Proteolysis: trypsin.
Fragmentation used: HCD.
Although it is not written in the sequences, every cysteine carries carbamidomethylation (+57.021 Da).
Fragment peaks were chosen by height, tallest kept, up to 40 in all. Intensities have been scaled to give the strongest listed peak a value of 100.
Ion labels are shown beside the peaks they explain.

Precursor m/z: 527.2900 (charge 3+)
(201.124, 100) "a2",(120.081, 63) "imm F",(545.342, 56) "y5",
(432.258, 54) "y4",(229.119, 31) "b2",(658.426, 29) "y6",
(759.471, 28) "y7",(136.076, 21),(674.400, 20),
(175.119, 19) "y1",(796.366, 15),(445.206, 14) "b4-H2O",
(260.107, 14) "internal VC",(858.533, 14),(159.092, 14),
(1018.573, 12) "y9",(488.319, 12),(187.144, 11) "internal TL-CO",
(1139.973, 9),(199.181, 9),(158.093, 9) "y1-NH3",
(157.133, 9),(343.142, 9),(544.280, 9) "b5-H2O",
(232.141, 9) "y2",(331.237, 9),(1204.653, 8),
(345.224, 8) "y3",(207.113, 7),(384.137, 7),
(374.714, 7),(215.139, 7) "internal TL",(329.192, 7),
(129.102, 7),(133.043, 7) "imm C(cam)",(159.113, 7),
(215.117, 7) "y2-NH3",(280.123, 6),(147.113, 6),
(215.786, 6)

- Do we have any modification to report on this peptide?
  None to report.

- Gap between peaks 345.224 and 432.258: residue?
  The gap is 87.034, which matches serine (S), residue mass 87.032.

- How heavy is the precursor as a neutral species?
  Taking the proton mass 1.00728 off the m/z and then multiplying by 3 gives 1578.848 Da.

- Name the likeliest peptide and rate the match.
  DLFSVCVTLLSLGR [0.99]